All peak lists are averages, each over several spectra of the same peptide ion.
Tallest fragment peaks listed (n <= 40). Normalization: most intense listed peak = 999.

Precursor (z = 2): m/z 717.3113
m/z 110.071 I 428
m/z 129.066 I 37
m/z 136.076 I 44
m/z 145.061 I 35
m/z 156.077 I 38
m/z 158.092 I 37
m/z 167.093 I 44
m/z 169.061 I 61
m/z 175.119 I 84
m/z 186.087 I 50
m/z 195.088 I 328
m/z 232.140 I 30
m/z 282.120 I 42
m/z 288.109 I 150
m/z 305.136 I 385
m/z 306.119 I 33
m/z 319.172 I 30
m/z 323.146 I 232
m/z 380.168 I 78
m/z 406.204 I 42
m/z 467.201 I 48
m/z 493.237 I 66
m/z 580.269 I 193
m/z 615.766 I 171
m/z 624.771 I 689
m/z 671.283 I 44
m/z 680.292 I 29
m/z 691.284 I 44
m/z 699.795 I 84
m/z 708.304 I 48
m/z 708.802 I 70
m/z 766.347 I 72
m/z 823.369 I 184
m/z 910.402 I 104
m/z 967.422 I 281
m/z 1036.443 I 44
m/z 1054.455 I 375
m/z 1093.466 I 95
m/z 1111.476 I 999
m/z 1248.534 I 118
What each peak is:
175.119: y1+
232.140: y2+
319.172: y3+
406.204: y4+
493.237: y5+
580.269: y6+
766.347: y7+
823.369: y8+
910.402: y9+
967.422: y10+
1054.455: y11+
1111.476: y12+
1248.534: y13+
624.771: y13++
186.087: b2+
323.146: b3+
380.168: b4+
467.201: b5+
1036.443: y11-H2O+
1093.466: y12-H2O+
615.766: y13-H2O++
680.292: y14-NH3++
169.061: b2-NH3+
305.136: b3-H2O+
158.092: a2+
708.304: precursor-H2O++
708.802: precursor-NH3++
145.061: GS internal
167.093: HG-CO internal
195.088: HG internal
282.120: HGS internal
110.071: Imm-H
Candidates:
#1 GQHGSGSGWSSSSGR 0.99
Calculated monoisotopic mass: 1432.6080 Da; Share of listed intensity explained: 92%; Cleavages seen: 13 of 14; Protein match: Hornerin (HRNR, Q86YZ3)

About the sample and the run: The sample under study is from Homo sapiens. Ion dissociation was performed by HCD.